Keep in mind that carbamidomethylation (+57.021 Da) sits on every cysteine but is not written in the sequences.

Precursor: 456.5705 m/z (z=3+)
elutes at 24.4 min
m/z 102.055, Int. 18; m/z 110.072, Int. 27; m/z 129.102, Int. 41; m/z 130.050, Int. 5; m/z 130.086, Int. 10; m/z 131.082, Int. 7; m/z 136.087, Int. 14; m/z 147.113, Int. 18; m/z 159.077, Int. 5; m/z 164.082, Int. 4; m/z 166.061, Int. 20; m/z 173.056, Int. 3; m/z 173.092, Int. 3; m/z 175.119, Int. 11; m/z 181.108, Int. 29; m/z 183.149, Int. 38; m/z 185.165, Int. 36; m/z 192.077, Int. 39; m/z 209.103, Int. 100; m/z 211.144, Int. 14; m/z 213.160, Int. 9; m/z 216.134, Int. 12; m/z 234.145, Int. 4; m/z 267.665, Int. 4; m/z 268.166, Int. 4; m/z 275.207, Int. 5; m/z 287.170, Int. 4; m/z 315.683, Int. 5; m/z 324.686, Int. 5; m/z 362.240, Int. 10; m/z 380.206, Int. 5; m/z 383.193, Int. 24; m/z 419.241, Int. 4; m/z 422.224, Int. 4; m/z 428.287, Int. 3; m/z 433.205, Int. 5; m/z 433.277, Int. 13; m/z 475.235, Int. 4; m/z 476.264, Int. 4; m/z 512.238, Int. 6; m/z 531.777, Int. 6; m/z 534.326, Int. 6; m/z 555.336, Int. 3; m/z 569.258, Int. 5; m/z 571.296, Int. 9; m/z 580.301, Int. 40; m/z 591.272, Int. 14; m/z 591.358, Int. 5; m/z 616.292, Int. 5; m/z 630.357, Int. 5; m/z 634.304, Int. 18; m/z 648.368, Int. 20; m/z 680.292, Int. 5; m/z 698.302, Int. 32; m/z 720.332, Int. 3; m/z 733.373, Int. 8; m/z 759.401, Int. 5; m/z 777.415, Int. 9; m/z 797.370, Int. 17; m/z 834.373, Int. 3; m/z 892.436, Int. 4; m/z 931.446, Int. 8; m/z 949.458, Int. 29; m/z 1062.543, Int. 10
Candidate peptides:
#1 AHPLGDEGGTASKK: 0.99
Elemental formula: C57H94N18O21
Calculated mass: 1366.6841 Da
Error: +4.1 ppm
Matched intensity: 69%
Bond coverage: 11 of 13
Protein's organism: Homo sapiens
Order taken from the database: A1-H2
Fragment annotation:
m/z 102.055, Int. 18 = imm E; m/z 110.072, Int. 27 = imm H; m/z 129.102, Int. 41 = y1-H2O; m/z 130.050, Int. 5 = unassigned; m/z 130.086, Int. 10 = y1-NH3; m/z 131.082, Int. 7 = GT-CO internal; m/z 136.087, Int. 14 = unassigned; m/z 147.113, Int. 18 = y1; m/z 159.077, Int. 5 = GT internal; m/z 164.082, Int. 4 = unassigned; m/z 166.061, Int. 20 = unassigned; m/z 173.056, Int. 3 = GD internal; m/z 173.092, Int. 3 = TA internal; m/z 175.119, Int. 11 = unassigned; m/z 181.108, Int. 29 = a2; m/z 183.149, Int. 38 = PL-CO internal; m/z 185.165, Int. 36 = unassigned; m/z 192.077, Int. 39 = unassigned; m/z 209.103, Int. 100 = b2; m/z 211.144, Int. 14 = PL internal; m/z 213.160, Int. 9 = unassigned; m/z 216.134, Int. 12 = SK internal; m/z 234.145, Int. 4 = unassigned; m/z 267.665, Int. 4 = y5 2+; m/z 268.166, Int. 4 = PLG internal; m/z 275.207, Int. 5 = y2; m/z 287.170, Int. 4 = y6-H2O 2+; m/z 315.683, Int. 5 = y7-H2O 2+; m/z 324.686, Int. 5 = y7 2+; m/z 362.240, Int. 10 = y3; m/z 380.206, Int. 5 = y8-H2O 2+; m/z 383.193, Int. 24 = PLGD internal; m/z 419.241, Int. 4 = b4; m/z 422.224, Int. 4 = unassigned; m/z 428.287, Int. 3 = unassigned; m/z 433.205, Int. 5 = unassigned; m/z 433.277, Int. 13 = y4; m/z 475.235, Int. 4 = y10 2+; m/z 476.264, Int. 4 = b5; m/z 512.238, Int. 6 = PLGDE internal; m/z 531.777, Int. 6 = y11 2+; m/z 534.326, Int. 6 = y5; m/z 555.336, Int. 3 = unassigned; m/z 569.258, Int. 5 = PLGDEG internal; m/z 571.296, Int. 9 = y12-H2O 2+; m/z 580.301, Int. 40 = y12 2+; m/z 591.272, Int. 14 = unassigned; m/z 591.358, Int. 5 = unassigned; m/z 616.292, Int. 5 = unassigned; m/z 630.357, Int. 5 = y7-H2O; m/z 634.304, Int. 18 = unassigned; m/z 648.368, Int. 20 = y7; m/z 680.292, Int. 5 = unassigned; m/z 698.302, Int. 32 = unassigned; m/z 720.332, Int. 3 = b7; m/z 733.373, Int. 8 = unassigned; m/z 759.401, Int. 5 = y8-H2O; m/z 777.415, Int. 9 = y8; m/z 797.370, Int. 17 = unassigned; m/z 834.373, Int. 3 = b9; m/z 892.436, Int. 4 = y9; m/z 931.446, Int. 8 = y10-H2O; m/z 949.458, Int. 29 = y10; m/z 1062.543, Int. 10 = y11

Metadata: Sample: Homo sapiens. Protease used: trypsin. These are HCD spectra.